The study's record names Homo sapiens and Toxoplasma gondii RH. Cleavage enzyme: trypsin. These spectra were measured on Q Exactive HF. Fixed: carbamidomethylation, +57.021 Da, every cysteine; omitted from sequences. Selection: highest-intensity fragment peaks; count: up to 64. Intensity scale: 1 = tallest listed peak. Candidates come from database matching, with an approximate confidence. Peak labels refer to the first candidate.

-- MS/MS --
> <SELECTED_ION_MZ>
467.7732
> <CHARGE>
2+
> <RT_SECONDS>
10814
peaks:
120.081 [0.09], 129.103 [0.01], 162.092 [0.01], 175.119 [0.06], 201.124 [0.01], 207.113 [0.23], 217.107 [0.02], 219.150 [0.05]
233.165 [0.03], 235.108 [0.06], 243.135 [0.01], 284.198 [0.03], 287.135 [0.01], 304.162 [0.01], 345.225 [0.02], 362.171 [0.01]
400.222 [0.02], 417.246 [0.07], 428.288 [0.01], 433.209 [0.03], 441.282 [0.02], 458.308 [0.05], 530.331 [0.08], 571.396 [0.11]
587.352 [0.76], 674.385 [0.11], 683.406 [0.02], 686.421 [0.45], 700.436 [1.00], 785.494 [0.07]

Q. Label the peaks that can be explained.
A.
- 175.119: y1+
- 304.162: y2+
- 417.246: y3+
- 530.331: y4+
- 587.352: y5+
- 700.436: y6+
- 235.108: b2+
- 287.135: y2-NH3+
- 400.222: y3-NH3+
- 683.406: y6-NH3+
- 207.113: a2+
- 243.135: int(LE)
- 284.198: int(LGL)
- 120.081: imm F

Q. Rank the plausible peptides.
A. SFLGLLER
Estimated confidence: 99%
Runners-up: none

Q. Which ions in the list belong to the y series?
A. y1, y2, y3, y4, y5 and y6.